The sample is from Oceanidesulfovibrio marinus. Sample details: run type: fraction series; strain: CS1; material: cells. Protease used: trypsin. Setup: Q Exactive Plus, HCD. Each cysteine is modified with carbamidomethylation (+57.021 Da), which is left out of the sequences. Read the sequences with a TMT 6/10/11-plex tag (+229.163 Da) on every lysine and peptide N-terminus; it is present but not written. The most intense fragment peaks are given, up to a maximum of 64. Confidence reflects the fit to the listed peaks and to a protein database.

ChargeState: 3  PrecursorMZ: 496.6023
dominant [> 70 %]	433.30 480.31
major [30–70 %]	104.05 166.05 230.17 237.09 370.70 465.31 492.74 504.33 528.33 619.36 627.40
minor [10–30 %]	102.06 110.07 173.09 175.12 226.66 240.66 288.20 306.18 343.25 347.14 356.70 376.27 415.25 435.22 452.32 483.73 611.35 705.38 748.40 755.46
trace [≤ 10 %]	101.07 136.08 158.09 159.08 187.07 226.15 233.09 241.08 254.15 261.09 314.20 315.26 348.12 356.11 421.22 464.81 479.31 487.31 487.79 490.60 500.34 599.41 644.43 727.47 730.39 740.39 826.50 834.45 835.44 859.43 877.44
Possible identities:
1) IHMEEDAGK: confident
Error: -0.3 ppm
Bonds covered: 8 of 8
From protein: Aspartyl/glutamyl-tRNA(Asn/Gln) amidotransferase subunit B (gatB, A0A6P1ZJX9)
Precursor neutral mass: 1486.785 Da
Order not fixed by the main ion series: none
Annotated peaks: 376.27 (y1), 433.30 (y2), 504.33 (y3), 619.36 (y4), 748.40 (y5), 877.44 (y6), 343.25 (b1), 480.31 (b2), 240.66 (b2 2+), 611.35 (b3), 306.18 (b3 2+), 740.39 (b4), 370.70 (b4 2+), 435.22 (b5 2+), 492.74 (b6 2+), 487.31 (y3-NH3), 730.39 (y5-H2O), 859.43 (y6-H2O), 483.73 (b6-H2O 2+), 315.26 (a1), 452.32 (a2), 490.60 (parent-H2O 3+), 159.08 (int. DA-CO), 187.07 (int. DA), 233.09 (int. ME-CO), 261.09 (int. ME), 102.06 (immonium E), 104.05 (immonium M), 110.07 (immonium H), 230.17 (intact tag)